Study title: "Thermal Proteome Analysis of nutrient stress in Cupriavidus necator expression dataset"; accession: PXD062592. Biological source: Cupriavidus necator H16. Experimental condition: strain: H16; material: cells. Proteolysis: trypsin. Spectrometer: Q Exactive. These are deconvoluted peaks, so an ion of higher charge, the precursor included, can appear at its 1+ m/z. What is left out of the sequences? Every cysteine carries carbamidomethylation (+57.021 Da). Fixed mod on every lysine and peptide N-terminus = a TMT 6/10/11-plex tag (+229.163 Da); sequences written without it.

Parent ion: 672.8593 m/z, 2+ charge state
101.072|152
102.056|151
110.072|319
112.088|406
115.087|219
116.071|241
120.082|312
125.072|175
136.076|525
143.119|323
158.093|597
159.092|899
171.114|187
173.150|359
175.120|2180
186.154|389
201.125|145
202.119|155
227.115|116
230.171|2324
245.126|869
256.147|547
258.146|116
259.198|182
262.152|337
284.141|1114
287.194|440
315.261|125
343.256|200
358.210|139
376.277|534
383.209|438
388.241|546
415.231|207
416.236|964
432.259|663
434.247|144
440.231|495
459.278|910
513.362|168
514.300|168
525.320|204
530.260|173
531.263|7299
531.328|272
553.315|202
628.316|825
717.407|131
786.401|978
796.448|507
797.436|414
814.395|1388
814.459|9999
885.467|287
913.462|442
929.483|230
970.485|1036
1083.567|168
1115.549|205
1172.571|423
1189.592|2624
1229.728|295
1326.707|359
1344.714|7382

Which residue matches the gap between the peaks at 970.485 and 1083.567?
With a residue mass of 113.084, leucine or isoleucine (L/I) matches the gap of 113.082.

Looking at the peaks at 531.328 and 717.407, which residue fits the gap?
Here the gap is 186.079, a match for tryptophan (W) with its residue mass of 186.079.

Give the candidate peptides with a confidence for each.
GEDPWVGISR (prob. 99%)

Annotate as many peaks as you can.
- imm(E), 102.056
- imm(R-NH3), 112.088
- int GI-CO, 143.119
- y1-NH3, 158.093
- imm(W), 159.092
- int GI, 171.114
- y1, 175.120
- int IS, 201.125
- whole tag, 230.171
- y2-NH3, 245.126
- int PW-CO, 256.147
- int GIS, 258.146
- a1, 259.198
- y2, 262.152
- int PW, 284.141
- b1, 287.194
- y3-NH3, 358.210
- int PWV, 383.209
- a2, 388.241
- y4-NH3, 415.231
- b2, 416.236
- y4, 432.259
- int PWVG, 440.231
- y5-NH3, 514.300
- b3, 531.263
- y5, 531.328
- int PWVGI, 553.315
- b4, 628.316
- y6, 717.407
- a5, 786.401
- y7-H2O, 796.448
- y7-NH3, 797.436
- b5, 814.395
- y7, 814.459
- a6, 885.467
- b6, 913.462
- y8, 929.483
- b7, 970.485
- b8, 1083.567
- p, 1344.714